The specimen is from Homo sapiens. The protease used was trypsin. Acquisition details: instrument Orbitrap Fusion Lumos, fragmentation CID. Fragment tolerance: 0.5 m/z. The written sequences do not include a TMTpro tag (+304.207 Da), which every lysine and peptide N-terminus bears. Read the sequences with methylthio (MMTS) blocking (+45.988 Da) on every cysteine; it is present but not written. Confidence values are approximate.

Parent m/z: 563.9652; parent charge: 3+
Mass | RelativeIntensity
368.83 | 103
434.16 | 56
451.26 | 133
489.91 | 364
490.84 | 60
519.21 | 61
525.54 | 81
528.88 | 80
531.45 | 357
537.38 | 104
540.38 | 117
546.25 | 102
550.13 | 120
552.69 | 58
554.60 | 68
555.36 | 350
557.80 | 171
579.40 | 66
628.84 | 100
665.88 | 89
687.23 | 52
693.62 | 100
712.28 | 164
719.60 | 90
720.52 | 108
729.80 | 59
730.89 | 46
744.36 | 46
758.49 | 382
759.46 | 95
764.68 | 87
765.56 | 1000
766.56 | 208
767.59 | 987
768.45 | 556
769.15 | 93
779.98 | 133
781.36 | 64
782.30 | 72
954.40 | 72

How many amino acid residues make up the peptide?
Residues: 8.

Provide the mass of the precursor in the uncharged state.
The m/z less the proton mass (1.00728), all multiplied by 3, is 1688.874 Da.

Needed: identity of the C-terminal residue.
R, that is, arginine.

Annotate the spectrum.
[(368.83, "y3++"), (434.16, "b1+"), (489.91, "y5++"), (554.60, "y6++"), (555.36, "a2+"), (628.84, "y7++"), (712.28, "b3+"), (758.49, "b7++"), (954.40, "b5+")]

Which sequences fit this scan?
ECELEKER
Reliability: high

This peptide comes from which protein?
Protein PRRC2C (PRRC2C, Q9Y520), residues 586 to 593.